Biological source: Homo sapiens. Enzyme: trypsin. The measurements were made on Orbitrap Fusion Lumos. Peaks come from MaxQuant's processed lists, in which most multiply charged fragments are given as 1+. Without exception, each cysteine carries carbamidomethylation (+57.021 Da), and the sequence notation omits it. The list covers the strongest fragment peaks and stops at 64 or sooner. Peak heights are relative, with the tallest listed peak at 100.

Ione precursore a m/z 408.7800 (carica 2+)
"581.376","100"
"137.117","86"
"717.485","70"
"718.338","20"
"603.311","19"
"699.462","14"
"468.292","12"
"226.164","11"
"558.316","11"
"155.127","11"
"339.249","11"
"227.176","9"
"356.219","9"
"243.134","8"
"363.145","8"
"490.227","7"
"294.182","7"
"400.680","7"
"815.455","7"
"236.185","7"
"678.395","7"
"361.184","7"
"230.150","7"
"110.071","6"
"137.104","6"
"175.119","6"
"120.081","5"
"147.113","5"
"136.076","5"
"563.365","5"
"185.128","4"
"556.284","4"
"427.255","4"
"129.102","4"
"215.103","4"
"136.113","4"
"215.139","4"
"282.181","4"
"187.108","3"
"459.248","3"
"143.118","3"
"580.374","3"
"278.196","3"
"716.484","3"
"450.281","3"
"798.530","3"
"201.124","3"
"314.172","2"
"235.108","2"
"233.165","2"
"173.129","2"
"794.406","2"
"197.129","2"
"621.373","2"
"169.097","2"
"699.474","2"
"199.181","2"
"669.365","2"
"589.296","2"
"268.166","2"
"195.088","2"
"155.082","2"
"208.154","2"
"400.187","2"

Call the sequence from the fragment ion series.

Converting the precursor at m/z 408.7800 (2+) to neutral mass gives 815.545 Da.

Reading from the C-terminal end, the y series starts at water plus a proton (19.018):
y1 155.127: +136.109 = K(+8.01)
y2 226.164: +71.037 = A
y3 339.249: +113.085 = L/I
y4 468.292: +129.043 = E
y5 581.376: +113.084 = L/I
y6 717.485: +136.109 = K(+8.01)
What remains between the final y ion and the whole peptide (MH+)? 99.07 = V

The peptide comes out as VK(+8)LELAK(+8), calculated mass 815.545 Da. Telling L from I takes more than these masses.

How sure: confident, 99%
Fragment ions: 137.117 y1-H2O, 155.127 y1, 185.128 internal-LA, 208.154 y2-H2O, 215.139 internal-LE-CO, 226.164 y2, 236.185 b2, 243.134 internal-LE, 314.172 internal-ELA, 339.249 y3, 356.219 internal-LEL, 427.255 internal-LELA, 450.281 y4-H2O, 468.292 y4, 563.365 y5-H2O, 581.376 y5, 699.474 y6-H2O, 717.485 y6